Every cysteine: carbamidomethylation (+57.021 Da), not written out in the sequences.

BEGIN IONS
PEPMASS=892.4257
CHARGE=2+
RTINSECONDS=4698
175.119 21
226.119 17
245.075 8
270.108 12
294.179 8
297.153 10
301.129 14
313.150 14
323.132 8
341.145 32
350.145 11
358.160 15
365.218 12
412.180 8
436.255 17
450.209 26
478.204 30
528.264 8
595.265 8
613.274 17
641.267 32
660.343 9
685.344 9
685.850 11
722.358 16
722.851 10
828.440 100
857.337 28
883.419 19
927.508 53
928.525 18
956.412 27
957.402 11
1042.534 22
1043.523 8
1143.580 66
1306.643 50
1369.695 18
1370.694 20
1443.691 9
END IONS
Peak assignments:
175.119,y1+
226.119,b3+
270.108,GPD internal
301.129,HY internal
313.150,a4+
323.132,b4-H2O+
341.145,b4+
350.145,PDH internal
436.255,PAGPL internal
450.209,a5+
478.204,b5+
613.274,a6+
641.267,b6+
660.343,y6+
722.358,y13++
828.440,y8+
857.337,b8+
883.419,precursor-H2O++
927.508,y9+
956.412,b9+
1042.534,y10+
1143.580,y11+
1306.643,y12+
1443.691,y13+
Possible sequences:
- AGPDHYTDVPAGPLSMR (0.99)
Elemental formula: C77H118N22O25S
Theoretical neutral mass: 1782.8359 Da
Precursor error: +0.5 ppm
Source protein: 2`,3`-cyclic-nucleotide 2`-phosphodiesterase, putative (SPO3542, Q5LMM1)
Measured neutral mass: 1782.837 Da

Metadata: The study's record names Alteromonas macleodii and Ruegeria pomeroyi DSS-3. Sample conditions: strain: DSS-3; material: cells; medium: acetate. Protein cleavage by trypsin. Acquisition was done on Orbitrap Fusion.